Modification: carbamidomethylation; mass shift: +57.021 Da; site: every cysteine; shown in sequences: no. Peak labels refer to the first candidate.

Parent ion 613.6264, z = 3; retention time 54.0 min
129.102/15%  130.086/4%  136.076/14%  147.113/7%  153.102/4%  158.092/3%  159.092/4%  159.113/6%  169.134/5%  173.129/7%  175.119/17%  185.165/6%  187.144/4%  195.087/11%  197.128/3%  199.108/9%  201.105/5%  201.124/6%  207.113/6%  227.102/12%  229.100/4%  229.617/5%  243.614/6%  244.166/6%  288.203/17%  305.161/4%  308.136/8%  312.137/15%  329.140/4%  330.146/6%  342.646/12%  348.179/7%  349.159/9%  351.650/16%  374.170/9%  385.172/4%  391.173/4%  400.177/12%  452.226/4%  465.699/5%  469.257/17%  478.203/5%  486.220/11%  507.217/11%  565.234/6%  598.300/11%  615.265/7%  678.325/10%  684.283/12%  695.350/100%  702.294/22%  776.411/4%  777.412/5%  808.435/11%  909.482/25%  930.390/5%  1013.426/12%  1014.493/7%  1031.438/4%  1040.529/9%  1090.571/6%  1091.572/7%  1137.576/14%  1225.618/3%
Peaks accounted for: 158.092 is y1-NH3 | 175.119 is y1 | 195.087 is b2 | 199.108 is int PE-CO | 201.105 is int PM-CO | 227.102 is int PE | 229.100 is int PM | 243.614 is b5²⁺ | 305.161 is y2-NH3 | 308.136 is b6²⁺ | 312.137 is int PMT-H2O | 330.146 is int PMT | 342.646 is b7-H2O²⁺ | 348.179 is y5²⁺ | 349.159 is b4 | 351.650 is b7²⁺ | 374.170 is int PEF | 391.173 is b8-H2O²⁺ | 400.177 is b8²⁺ | 452.226 is y3-NH3 | 465.699 is b9²⁺ | 469.257 is y3 | 486.220 is b5 | 507.217 is b10-H2O²⁺ | 598.300 is y4 | 615.265 is b6 | 678.325 is y5-NH3 | 684.283 is b7-H2O | 695.350 is y5 | 702.294 is b7 | 808.435 is y6 | 909.482 is y7 | 930.390 is b9 | 1013.426 is b10-H2O | 1031.438 is b10 | 1040.529 is y8 | 1137.576 is y9
Peptide matches:
  HGPGHESPMTIPEFFR [0.99]
Mass error: +0.2 ppm
Intensity explained: 73%
Backbone bonds with an ion: 12 of 15
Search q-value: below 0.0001
Precursor neutral mass: 1837.857 Da
Order not fixed by the main ion series: H1-G2, P3-G4

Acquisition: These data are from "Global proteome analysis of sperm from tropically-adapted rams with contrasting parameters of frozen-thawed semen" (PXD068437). Organism(s): Ovis aries. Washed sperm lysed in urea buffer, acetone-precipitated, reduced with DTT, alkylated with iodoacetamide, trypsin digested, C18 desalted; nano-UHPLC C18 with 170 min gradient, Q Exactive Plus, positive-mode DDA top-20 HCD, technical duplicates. Sample details: strain: hair sheep. The peptides come from proteins digested with trypsin. MS/MS acquired on Q Exactive Plus.